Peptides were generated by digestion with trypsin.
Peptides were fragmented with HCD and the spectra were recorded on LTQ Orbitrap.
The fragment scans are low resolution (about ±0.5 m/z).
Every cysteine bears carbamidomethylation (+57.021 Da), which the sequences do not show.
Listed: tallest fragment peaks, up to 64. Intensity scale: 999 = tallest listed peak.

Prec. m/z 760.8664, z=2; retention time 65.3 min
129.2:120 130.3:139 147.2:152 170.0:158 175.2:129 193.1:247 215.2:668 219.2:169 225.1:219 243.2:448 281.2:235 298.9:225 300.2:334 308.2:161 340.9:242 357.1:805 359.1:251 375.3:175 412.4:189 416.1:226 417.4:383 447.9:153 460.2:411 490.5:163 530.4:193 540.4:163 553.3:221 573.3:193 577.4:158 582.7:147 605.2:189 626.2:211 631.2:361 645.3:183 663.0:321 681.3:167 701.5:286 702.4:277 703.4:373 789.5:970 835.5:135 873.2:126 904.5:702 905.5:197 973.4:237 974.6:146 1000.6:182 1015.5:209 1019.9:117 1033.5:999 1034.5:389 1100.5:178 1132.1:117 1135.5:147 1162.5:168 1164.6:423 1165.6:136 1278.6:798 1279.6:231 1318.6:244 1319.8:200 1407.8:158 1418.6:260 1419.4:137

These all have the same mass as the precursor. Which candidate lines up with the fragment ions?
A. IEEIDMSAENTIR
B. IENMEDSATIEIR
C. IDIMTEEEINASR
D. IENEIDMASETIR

Final answer: B, IENMEDSATIEIR.

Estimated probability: 0.99
Annotated peaks:
175.2  y1
417.4  y3
530.4  y4
702.4  y6
789.5  y7
904.5  y8
1033.5  y9
1164.6  y10
1278.6  y11
1407.8  y12
243.2  b2
357.1  b3
1015.5  y9-H2O
225.1  b2-H2O
973.4  b9-H2O
215.2  a2
460.2  a4
1318.6  a12
905.5  y8 13C
1034.5  y9 13C
1165.6  y10 13C
1279.6  y11 13C